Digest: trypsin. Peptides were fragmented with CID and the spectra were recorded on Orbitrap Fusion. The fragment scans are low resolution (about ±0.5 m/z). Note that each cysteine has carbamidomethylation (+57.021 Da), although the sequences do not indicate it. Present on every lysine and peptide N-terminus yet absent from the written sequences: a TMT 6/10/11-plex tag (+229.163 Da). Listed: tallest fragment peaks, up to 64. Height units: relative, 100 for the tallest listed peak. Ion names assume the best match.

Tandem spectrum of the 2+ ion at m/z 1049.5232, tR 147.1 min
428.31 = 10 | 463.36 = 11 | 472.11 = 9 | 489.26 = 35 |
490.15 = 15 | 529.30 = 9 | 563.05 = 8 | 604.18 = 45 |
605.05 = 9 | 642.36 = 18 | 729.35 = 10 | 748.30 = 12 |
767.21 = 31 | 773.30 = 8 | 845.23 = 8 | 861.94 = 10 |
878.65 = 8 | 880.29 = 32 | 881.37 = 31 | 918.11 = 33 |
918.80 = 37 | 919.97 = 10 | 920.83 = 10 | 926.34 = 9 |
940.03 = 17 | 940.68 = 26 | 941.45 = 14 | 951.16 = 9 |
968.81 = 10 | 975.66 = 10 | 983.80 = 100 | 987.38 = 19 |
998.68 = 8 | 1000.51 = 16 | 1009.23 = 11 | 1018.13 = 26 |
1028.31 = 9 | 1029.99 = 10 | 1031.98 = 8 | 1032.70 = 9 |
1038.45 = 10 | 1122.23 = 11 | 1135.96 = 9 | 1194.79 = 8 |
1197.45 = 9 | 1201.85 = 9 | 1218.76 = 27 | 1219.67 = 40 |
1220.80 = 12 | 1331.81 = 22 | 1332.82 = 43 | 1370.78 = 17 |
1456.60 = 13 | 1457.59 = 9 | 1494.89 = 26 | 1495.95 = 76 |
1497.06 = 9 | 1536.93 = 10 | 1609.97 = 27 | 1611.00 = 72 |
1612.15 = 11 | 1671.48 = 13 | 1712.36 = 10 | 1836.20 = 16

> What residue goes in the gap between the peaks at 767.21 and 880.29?
The observed gap, 113.08, agrees with the residue mass of leucine or isoleucine (L/I), 113.08.

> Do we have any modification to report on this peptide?
No reportable modification.

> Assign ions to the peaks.
489.26 → y_5
604.18 → y_6 +D
767.21 → y_7 +Y
880.29 → y_8 +I
1456.60 → y_14
428.31 → b_2 +VV
529.30 → b_3 +T
642.36 → b_4 +I
729.35 → b_5 +S
998.68 → b_8 +GPD
1218.76 → b_10 +GY
1331.81 → b_11 +I
1494.89 → b_12 +Y
1609.97 → b_13 +D
1197.45 → y_11-H2O
490.15 → y_5 M+1
605.05 → y_6 M+1
1457.59 → y_14 M+1

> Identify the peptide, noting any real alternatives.
VVTISGPDGYIYDPAGMN
Match probability: 99%
Could also be: none

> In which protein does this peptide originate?
Glutamate dehydrogenase (PAPYR_6291, A0ABQ8UHX7), residues 256 to 273.

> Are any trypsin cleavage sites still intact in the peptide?
Missed cleavages: none.